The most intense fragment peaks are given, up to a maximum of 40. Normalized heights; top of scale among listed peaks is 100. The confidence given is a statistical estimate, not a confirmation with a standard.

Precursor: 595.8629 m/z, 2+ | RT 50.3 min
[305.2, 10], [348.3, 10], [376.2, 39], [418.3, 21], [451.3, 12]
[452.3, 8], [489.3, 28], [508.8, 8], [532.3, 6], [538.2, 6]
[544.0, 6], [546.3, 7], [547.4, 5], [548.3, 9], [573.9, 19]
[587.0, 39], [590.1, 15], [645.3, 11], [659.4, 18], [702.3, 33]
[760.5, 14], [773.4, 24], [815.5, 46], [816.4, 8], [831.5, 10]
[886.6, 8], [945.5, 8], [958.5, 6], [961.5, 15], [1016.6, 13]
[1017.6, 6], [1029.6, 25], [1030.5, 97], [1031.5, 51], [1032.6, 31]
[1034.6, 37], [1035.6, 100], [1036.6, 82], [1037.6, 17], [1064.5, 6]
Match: (tmtpro)-ALGLTANAR (confidence 0.99)
Modifications: a TMTpro tag on the N-terminus
Chemical formula: C45[13C]7H92N14[15N]2O15
Calculated monoisotopic mass: 1189.7104 Da
Precursor mass error: +0.7 ppm
Explained intensity: 32%
Protein: Calmodulin-regulated spectrin-associated protein 1 (CAMSAP1, Q5T5Y3)
Position in protein: 566-574
Protein's organism: Homo sapiens
Order not shown by the fragments: none
Interpreted peaks:
ion	m/z
y8	815.5
b1	376.2
p-H2O^2	587.0
y7	702.3
b2	489.3
b4	659.4
b5	760.5
b8	1016.6
y6	645.3
b6	831.5
a1	348.3
y8 iso1	816.4
b7	945.5
b3	546.3
y5	532.3
b8 iso1	1017.6

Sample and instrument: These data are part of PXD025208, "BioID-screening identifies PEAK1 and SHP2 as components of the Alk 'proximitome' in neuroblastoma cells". Taxon: Homo sapiens. Sample conditions: strain: neuroblastoma cell line expressing inducible ALK-BirA*; material: cells; extract: streptavidin pull-down of biotinylated proteins. Proteins were subjected to digestion with trypsin. How were the spectra acquired? On Orbitrap Fusion Lumos, using CID. Fragments were measured at unit resolution, so match them within 0.5 m/z.